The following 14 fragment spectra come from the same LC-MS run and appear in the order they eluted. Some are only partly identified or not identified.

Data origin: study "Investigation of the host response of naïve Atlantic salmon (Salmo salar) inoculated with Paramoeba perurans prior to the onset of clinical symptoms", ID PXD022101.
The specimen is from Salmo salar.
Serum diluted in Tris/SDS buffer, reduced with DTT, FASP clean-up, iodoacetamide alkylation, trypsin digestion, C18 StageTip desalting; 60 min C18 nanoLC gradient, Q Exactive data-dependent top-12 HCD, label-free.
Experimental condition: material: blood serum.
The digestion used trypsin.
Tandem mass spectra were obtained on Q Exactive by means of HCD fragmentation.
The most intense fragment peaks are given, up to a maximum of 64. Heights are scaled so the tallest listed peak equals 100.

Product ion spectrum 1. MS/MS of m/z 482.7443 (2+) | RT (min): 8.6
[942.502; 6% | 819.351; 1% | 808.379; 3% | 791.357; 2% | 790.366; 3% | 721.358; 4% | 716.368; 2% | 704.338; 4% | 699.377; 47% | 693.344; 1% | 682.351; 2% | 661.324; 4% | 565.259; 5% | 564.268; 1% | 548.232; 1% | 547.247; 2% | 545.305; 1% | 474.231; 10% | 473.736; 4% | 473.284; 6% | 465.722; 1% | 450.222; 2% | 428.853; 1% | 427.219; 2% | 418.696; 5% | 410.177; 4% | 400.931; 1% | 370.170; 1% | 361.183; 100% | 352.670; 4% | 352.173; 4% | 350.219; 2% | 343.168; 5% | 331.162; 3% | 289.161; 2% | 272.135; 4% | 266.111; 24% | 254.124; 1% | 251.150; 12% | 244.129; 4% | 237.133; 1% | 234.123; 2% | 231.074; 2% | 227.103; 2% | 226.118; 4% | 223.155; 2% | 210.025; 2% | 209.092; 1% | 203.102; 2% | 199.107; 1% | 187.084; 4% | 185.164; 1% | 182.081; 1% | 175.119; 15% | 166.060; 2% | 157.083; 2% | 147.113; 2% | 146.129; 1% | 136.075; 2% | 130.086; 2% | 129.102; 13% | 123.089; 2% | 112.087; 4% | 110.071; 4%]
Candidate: KDPELANR with a sodium ion in place of a proton (+21.982 Da); the site is not settled
Chance of being right: 90%
Explained peaks:
y(1) 175.119
y(2) 289.161
y(4) 473.284
y(6) 699.377
y(7)(2+) 418.696
b(2) 266.111
b(7) 790.366
y(2)-NH3 272.135
y(3)-NH3 343.168
y(6)-NH3 682.351
precursor-H2O(2+) 473.736
precursor-NH3(2+) 474.231
Imm-R-NH3 112.087

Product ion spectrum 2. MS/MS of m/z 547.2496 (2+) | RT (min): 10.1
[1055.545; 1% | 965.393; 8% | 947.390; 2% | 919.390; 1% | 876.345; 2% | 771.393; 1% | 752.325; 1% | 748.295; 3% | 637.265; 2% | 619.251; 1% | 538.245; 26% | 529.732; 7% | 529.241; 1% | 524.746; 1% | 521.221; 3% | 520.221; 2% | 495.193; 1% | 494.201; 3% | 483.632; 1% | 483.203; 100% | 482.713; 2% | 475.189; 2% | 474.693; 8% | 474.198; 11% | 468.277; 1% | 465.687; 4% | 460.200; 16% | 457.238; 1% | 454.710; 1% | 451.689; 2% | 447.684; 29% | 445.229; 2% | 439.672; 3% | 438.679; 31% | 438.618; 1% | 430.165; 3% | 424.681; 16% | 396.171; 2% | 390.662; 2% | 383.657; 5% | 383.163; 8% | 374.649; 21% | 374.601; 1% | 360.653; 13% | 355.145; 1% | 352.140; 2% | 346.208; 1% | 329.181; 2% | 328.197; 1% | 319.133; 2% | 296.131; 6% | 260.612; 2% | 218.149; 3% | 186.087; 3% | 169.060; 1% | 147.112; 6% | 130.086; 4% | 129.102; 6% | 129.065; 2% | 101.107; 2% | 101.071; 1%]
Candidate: GQVGPAAEQAK plus a calcium ion in place of two protons (+37.947 Da), site not determined
Chance of being right: 65%
Explained peaks:
y(1) 147.112
y(2) 218.149
y(3) 346.208
y(7) 752.325
y(9)(2+) 454.710
b(2) 186.087
b(8) 748.295
b(9) 876.345
b(10) 947.390
y(1)-H2O 129.102
y(1)-NH3 130.086
y(3)-H2O 328.197
y(3)-NH3 329.181
y(4)-H2O 495.193
y(6)-H2O 637.265
y(6)-H2O(2+) 319.133
y(8)-H2O(2+) 396.171
b(2)-NH3 169.060
a(10) 919.390
precursor-H2O(2+) 538.245
Imm-Q 101.071
Imm-K 101.107

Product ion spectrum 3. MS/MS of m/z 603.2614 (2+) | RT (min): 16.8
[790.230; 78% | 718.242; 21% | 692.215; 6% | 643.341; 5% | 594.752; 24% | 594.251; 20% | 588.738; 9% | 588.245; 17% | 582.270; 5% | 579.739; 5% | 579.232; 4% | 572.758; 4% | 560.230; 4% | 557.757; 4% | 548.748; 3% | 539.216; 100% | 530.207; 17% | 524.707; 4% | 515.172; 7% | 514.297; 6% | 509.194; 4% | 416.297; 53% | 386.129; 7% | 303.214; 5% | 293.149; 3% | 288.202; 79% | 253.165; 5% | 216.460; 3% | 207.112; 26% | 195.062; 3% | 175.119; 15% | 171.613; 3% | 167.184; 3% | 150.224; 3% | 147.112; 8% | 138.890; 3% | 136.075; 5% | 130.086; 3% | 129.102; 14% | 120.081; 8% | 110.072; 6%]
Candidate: SFEEC[+57.0215]DIRK with a sodium ion in place of a proton (+21.982 Da) (unlocalised)
Chance of being right: 85%
Explained peaks:
y(1) 147.112
y(2) 303.214
y(3) 416.297
b(3) 386.129
b(4) 515.172
b(6) 790.230
b(8)(2+) 530.207
y(1)-H2O 129.102
y(1)-NH3 130.086
y(4)-NH3 514.297
a(2) 207.112
precursor-H2O(2+) 594.251
precursor-NH3(2+) 594.752
Imm-F 120.081

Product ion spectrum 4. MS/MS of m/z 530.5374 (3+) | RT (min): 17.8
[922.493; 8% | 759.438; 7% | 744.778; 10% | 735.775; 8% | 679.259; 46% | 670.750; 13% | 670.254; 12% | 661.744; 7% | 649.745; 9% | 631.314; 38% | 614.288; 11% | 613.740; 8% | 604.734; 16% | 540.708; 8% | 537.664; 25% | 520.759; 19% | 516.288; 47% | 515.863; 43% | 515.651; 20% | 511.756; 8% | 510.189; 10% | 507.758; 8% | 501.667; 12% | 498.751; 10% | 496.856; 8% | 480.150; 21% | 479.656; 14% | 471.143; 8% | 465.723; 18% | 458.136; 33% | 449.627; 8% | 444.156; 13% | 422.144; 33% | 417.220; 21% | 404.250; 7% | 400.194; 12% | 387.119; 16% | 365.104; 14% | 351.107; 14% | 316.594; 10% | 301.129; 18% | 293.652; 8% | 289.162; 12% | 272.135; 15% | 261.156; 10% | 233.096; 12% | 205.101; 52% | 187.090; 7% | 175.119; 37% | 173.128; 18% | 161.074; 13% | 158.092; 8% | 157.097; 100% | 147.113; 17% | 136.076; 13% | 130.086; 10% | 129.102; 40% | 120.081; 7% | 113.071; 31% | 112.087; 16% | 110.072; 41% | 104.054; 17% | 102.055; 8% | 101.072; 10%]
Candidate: TMMEQNADDVQNR with a calcium ion in place of two protons (+37.947 Da); the site is not settled
Chance of being right: 90%
Explained peaks:
y(1) 175.119
y(2) 289.162
y(3) 417.220
y(4) 516.288
y(5) 631.314
y(10)(2+) 613.740
y(11)(2+) 679.259
y(12)(2+) 744.778
y(12)(3+) 496.856
b(2) 233.096
y(1)-NH3 158.092
y(2)-NH3 272.135
y(3)-NH3 400.194
y(5)-NH3 614.288
y(9)-NH3(2+) 540.708
y(10)-H2O(2+) 604.734
y(11)-H2O(2+) 670.254
y(11)-NH3(2+) 670.750
y(12)-H2O(2+) 735.775
a(2) 205.101
Imm-Q 101.072
Imm-E 102.055
Imm-M 104.054
Imm-R-NH3 112.087

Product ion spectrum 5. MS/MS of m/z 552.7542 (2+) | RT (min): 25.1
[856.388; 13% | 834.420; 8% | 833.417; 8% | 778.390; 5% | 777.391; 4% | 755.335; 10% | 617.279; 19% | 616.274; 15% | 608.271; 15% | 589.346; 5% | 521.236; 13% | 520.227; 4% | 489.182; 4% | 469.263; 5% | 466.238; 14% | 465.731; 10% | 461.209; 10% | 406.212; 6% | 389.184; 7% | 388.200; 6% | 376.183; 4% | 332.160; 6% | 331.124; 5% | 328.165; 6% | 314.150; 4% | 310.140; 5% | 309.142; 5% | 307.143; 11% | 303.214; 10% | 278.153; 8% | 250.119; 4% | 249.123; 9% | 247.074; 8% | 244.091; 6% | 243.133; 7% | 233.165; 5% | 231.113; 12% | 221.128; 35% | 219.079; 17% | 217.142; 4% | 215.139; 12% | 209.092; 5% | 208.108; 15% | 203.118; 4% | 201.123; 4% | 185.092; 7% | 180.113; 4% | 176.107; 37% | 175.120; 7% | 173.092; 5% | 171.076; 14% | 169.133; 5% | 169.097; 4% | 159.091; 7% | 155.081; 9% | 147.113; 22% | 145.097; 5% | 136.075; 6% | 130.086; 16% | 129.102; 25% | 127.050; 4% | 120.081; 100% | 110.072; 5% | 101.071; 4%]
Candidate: FTTFSN[+0.9840]QMK
Chance of being right: 99%
Explained peaks:
y(1) 147.113
y(2) 278.153
y(3) 406.212
y(4) 521.236
y(5) 608.271
y(6) 755.335
y(7) 856.388
b(2) 249.123
y(1)-H2O 129.102
y(1)-NH3 130.086
y(3)-H2O 388.200
y(3)-NH3 389.184
b(2)-H2O 231.113
b(3)-H2O 332.160
a(2) 221.128
N[+0.9840]Q internal 244.091
SN[+0.9840]Q internal 331.124
Imm-Q 101.071
Imm-F 120.081

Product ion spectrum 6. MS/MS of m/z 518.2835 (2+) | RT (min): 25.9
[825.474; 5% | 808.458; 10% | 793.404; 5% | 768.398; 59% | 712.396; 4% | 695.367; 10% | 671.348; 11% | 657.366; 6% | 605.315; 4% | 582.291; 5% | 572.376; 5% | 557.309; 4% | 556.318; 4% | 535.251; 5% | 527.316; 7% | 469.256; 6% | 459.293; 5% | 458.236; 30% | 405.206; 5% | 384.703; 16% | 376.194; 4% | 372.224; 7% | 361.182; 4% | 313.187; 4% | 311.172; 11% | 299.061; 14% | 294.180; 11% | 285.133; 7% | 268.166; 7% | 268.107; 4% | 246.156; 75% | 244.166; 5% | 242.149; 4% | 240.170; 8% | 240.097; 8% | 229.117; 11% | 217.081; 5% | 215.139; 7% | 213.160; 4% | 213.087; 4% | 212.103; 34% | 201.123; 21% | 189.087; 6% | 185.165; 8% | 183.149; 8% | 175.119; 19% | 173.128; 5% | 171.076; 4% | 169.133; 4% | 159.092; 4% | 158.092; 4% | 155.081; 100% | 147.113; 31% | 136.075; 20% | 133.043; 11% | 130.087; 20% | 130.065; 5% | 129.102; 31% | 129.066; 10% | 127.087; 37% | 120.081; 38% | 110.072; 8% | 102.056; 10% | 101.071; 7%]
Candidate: GPLPNVPN[+0.9840]AR
Chance of being right: 99%
Explained peaks:
y(1) 175.119
y(2) 246.156
y(3) 361.182
y(4) 458.236
y(5) 557.309
y(6) 671.348
y(7) 768.398
y(7)(2+) 384.703
b(2) 155.081
b(3) 268.166
y(1)-NH3 158.092
y(7)-NH3(2+) 376.194
b(7)-H2O 657.366
a(2) 127.087
a(3) 240.170
PN internal 212.103
PN[+0.9840] internal 213.087
PNV internal 311.172

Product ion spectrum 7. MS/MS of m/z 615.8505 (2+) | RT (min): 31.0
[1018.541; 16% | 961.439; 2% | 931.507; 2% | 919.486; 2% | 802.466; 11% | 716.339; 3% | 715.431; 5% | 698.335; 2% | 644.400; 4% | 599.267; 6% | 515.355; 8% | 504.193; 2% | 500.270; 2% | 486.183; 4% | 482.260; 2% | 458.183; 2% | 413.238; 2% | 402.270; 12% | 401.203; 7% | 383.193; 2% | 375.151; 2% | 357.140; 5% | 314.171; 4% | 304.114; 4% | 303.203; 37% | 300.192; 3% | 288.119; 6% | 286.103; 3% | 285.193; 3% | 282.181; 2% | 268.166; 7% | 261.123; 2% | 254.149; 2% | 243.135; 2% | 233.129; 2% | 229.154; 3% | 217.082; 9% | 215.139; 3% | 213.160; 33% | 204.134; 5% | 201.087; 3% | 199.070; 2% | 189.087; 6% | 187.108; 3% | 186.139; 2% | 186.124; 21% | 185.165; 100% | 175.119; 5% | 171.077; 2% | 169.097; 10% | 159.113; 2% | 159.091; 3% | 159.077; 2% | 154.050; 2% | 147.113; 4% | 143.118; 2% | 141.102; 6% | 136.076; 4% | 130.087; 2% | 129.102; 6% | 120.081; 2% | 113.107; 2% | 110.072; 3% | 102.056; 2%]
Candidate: LVSESAELVK[+57.0215]V
Chance of being right: 75%
Explained peaks:
y(2) 303.203
y(3) 402.270
y(4) 515.355
y(5) 644.400
y(6) 715.431
y(7) 802.466
y(8) 931.507
y(9) 1018.541
b(2) 213.160
b(3) 300.192
b(7) 716.339
y(2)-H2O 285.193
b(3)-H2O 282.181
b(7)-H2O 698.335
a(2) 185.165
SA internal 159.077
VS-CO internal 159.113
VS-H2O internal 169.097
VS internal 187.108
SE-CO internal 189.087
SE-H2O internal 199.070
AE internal 201.087
EL-CO internal 215.139
SE internal 217.082
EL internal 243.135
SES-H2O internal 286.103
ESA internal 288.119
SES internal 304.114
AEL internal 314.171
SESA internal 375.151
SAEL internal 401.203
AELV internal 413.238
Imm-E 102.056

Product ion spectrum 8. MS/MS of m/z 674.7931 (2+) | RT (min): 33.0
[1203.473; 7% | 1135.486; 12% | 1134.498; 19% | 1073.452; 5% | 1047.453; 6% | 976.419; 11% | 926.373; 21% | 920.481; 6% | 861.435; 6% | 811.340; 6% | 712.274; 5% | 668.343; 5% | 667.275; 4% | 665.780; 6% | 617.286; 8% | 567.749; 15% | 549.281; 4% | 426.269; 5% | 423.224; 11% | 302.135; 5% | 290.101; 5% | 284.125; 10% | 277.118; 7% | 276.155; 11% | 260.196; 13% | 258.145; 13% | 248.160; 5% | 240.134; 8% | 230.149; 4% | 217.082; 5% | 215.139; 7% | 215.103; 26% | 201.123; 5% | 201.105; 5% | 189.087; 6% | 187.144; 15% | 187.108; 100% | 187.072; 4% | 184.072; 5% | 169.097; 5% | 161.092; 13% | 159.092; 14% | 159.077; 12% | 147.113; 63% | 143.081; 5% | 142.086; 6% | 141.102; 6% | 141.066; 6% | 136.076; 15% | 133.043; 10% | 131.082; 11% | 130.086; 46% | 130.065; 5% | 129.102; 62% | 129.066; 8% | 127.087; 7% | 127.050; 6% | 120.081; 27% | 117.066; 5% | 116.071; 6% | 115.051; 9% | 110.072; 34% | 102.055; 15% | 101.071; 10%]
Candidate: DVSASEISDFEK and a sodium ion in place of a proton (+21.982 Da), position not fixed by the fragments
Chance of being right: 90%
Explained peaks:
y(1) 147.113
y(2) 276.155
y(3) 423.224
y(8) 976.419
y(9) 1047.453
y(10) 1134.498
y(10)(2+) 567.749
y(11)(2+) 617.286
b(2) 215.103
b(3) 302.135
b(8) 811.340
b(9) 926.373
b(10) 1073.452
y(1)-H2O 129.102
y(1)-NH3 130.086
y(2)-H2O 258.145
b(3)-H2O 284.125
a(2) 187.108
SA-CO internal 131.082
SA-H2O internal 141.066
SA internal 159.077
IS internal 201.123
FE internal 277.118
Imm-E 102.055
Imm-F 120.081

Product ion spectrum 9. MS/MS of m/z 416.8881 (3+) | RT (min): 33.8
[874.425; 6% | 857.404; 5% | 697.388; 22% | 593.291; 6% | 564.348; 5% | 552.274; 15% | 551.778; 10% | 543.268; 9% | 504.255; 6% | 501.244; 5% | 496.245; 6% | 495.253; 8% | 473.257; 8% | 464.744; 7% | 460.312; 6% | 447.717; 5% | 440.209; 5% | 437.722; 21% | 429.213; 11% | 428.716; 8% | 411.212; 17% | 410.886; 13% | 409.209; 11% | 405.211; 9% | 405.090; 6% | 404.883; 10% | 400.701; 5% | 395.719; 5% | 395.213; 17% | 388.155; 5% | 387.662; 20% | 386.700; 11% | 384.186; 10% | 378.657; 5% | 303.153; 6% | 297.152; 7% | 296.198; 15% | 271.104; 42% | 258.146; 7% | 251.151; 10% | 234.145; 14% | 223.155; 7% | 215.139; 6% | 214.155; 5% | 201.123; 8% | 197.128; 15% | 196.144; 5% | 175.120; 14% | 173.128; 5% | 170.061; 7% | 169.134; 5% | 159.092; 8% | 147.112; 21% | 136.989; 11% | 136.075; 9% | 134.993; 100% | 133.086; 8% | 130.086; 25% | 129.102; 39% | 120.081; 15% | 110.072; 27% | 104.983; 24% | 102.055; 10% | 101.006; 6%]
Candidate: QLLVVPEGVEK with a calcium ion in place of two protons (+37.947 Da) (unlocalised)
Chance of being right: 40%
Explained peaks:
y(1) 147.112
y(8)(2+) 447.717
y(9)(2+) 504.255
b(8) 874.425
y(1)-H2O 129.102
y(1)-NH3 130.086
y(2)-H2O 258.146
y(9)-H2O(2+) 495.253
b(8)-NH3 857.404
a(2) 214.155
precursor-H2O(3+) 410.886
precursor-NH3(3+) 411.212
Imm-E 102.055

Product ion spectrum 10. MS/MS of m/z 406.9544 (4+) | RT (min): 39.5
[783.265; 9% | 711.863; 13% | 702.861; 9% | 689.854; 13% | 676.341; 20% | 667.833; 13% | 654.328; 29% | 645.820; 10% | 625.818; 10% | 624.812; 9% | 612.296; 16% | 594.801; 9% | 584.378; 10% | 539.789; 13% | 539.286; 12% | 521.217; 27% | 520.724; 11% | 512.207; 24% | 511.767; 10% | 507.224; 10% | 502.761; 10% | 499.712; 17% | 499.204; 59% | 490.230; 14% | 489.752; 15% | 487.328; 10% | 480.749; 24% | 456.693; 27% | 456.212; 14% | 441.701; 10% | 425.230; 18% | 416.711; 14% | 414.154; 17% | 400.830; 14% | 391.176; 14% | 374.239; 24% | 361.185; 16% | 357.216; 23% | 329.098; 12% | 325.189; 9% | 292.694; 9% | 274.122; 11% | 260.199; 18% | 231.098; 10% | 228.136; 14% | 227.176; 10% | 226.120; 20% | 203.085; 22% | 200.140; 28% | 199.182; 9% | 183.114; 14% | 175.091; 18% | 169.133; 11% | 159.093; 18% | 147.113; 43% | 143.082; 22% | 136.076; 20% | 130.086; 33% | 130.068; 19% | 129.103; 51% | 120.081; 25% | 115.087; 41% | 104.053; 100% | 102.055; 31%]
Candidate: MAATEVEGITPLNLK, carrying a calcium ion in place of two protons (+37.947 Da) at an undetermined site
Chance of being right: 90%
Explained peaks:
y(1) 147.113
y(2) 260.199
y(3) 374.239
y(4) 487.328
y(5) 584.378
y(5)(2+) 292.694
y(9)(2+) 511.767
y(11)(2+) 625.818
y(12)(2+) 676.341
y(13)(2+) 711.863
b(2) 203.085
b(3) 274.122
y(1)-H2O 129.103
y(1)-NH3 130.086
y(3)-NH3 357.216
y(9)-H2O(2+) 502.761
y(12)-NH3(2+) 667.833
y(13)-H2O(2+) 702.861
a(2) 175.091
PLN internal 325.189
Imm-E 102.055
Imm-M 104.053

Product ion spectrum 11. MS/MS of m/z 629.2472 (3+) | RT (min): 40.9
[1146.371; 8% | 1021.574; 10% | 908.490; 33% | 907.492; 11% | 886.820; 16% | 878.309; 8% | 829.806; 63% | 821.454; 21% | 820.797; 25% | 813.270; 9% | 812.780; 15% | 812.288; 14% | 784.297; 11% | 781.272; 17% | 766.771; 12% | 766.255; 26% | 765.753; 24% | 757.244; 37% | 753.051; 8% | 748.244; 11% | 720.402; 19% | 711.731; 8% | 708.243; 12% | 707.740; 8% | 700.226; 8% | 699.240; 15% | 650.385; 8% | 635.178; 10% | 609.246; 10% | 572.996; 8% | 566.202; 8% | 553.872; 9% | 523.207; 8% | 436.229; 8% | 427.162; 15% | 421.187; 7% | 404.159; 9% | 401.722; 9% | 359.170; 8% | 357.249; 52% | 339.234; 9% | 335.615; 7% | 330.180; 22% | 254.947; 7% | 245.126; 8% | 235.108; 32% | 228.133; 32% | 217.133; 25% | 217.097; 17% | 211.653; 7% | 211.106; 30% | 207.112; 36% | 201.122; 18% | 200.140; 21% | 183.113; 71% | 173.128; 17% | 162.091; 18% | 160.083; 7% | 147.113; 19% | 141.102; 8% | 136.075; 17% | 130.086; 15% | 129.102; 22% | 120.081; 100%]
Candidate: INPFNNDYFNGMC[+57.0215]NK + a calcium ion in place of two protons (+37.947 Da) (site open)
Chance of being right: 90%
Explained peaks:
y(1) 147.113
y(3) 421.187
y(5) 609.246
y(11)(2+) 707.740
y(12)(2+) 781.272
y(13)(2+) 829.806
y(14)(2+) 886.820
b(2) 228.133
y(1)-H2O 129.102
y(1)-NH3 130.086
y(3)-NH3 404.159
y(7)-NH3(2+) 427.162
y(11)-NH3(2+) 699.240
y(13)-H2O(2+) 820.797
y(14)-NH3(2+) 878.309
b(2)-NH3 211.106
a(2) 200.140
NPF internal 359.170
Imm-F 120.081
Imm-Y 136.075
y(11)(2+) 13C 708.243

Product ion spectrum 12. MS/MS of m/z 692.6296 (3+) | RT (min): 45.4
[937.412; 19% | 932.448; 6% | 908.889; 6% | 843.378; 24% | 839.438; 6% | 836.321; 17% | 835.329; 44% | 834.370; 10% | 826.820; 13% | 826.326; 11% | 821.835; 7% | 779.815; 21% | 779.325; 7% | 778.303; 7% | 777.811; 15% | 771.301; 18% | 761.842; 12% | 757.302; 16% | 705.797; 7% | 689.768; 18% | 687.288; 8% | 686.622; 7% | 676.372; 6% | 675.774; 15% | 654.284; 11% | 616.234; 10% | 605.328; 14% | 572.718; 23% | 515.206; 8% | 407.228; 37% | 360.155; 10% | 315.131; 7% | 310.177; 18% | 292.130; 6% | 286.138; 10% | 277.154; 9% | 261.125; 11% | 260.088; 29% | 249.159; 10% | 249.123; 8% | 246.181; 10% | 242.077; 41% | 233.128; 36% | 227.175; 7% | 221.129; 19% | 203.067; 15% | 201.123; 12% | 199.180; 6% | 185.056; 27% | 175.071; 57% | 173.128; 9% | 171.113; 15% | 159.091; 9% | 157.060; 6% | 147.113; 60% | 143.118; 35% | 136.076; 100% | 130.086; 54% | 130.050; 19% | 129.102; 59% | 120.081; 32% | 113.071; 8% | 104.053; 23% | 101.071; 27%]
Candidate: DSGMYLVQPDSFYQPYK with a calcium ion in place of two protons (+37.947 Da); the site is not settled
Chance of being right: 90%
Explained peaks:
y(1) 147.113
y(2) 310.177
y(3) 407.228
y(7) 932.448
y(12)(2+) 761.842
y(13)(2+) 843.378
y(14)(2+) 908.889
y(15)(2+) 937.412
y(16)(3+) 654.284
b(2) 203.067
b(3) 260.088
y(1)-H2O 129.102
y(1)-NH3 130.086
y(13)-H2O(2+) 834.370
b(2)-H2O 185.056
b(3)-H2O 242.077
a(2) 175.071
precursor-H2O(3+) 686.622
PY-CO internal 233.128
YL-CO internal 249.159
PY internal 261.125
YL internal 277.154
YQ internal 292.130
Imm-Q 101.071
Imm-M 104.053
Imm-F 120.081
Imm-Y 136.076

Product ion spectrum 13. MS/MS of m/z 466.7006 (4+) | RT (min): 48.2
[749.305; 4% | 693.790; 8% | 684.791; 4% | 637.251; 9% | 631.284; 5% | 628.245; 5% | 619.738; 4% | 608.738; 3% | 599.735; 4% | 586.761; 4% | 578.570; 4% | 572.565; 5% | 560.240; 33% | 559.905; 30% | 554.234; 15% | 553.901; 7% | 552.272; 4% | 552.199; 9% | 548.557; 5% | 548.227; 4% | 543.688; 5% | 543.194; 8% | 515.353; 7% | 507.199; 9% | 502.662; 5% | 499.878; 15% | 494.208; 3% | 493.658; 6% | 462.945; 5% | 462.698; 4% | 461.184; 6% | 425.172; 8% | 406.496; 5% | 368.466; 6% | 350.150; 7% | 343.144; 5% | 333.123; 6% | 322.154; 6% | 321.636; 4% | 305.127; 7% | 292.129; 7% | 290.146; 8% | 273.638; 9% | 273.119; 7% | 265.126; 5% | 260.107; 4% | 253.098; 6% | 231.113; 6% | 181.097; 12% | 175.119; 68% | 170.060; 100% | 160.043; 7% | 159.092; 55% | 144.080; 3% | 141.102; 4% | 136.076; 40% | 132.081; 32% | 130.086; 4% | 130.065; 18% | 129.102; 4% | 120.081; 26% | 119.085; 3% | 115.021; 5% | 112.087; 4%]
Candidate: WYQIGIVSWGEGC[+57.0215]DR, carrying a calcium ion in place of two protons (+37.947 Da) at an undetermined site
Chance of being right: 90%
Explained peaks:
y(1) 175.119
y(2) 290.146
y(4) 507.199
y(8)(2+) 502.662
y(9)(2+) 552.199
y(10)(2+) 608.738
y(11)(2+) 637.251
y(12)(2+) 693.790
b(2) 350.150
y(2)-NH3 273.119
y(8)-H2O(2+) 493.658
y(9)-H2O(2+) 543.194
y(9)-NH3(2+) 543.688
y(10)-H2O(2+) 599.735
y(11)-H2O(2+) 628.245
y(12)-H2O(2+) 684.791
y(13)-NH3(2+) 749.305
b(3)-NH3 461.184
b(5)-NH3 631.284
a(2) 322.154
Imm-R-NH3 112.087
Imm-Y 136.076
Imm-W 159.092

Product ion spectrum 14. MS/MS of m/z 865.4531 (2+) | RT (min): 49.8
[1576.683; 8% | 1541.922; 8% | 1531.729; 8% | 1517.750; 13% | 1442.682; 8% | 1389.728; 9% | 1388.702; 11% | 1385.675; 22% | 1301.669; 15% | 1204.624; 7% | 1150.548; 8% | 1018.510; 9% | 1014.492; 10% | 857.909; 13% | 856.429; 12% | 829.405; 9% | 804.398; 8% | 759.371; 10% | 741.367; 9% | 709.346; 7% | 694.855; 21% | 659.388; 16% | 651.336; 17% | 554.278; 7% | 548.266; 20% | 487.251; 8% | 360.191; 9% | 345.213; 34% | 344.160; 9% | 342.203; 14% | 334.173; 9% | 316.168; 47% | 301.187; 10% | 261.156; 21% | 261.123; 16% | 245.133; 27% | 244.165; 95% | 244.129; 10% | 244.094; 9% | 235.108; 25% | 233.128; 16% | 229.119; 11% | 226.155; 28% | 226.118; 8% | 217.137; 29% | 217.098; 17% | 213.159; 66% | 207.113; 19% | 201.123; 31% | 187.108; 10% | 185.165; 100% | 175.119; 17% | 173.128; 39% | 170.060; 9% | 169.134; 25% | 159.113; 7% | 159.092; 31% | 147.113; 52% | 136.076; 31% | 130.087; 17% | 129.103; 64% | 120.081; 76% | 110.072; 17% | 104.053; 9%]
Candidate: IVESPYVLSFIDTPK with a sodium ion in place of a proton (+21.982 Da); the site is not settled
Chance of being right: 90%
Explained peaks:
y(1) 147.113
y(2) 244.165
y(3) 345.213
y(7) 829.405
y(10) 1204.624
y(11) 1301.669
y(11)(2+) 651.336
y(12) 1388.702
y(12)(2+) 694.855
y(13) 1517.750
y(13)(2+) 759.371
b(2) 213.159
b(3) 342.203
y(1)-H2O 129.103
y(1)-NH3 130.087
y(2)-H2O 226.155
a(2) 185.165
LS-CO internal 173.128
LS internal 201.123
SF-CO internal 207.113
SF-H2O internal 217.098
VE internal 229.119
PY-CO internal 233.128
SF internal 235.108
PY internal 261.123
PYV internal 360.191
Imm-F 120.081
Imm-Y 136.076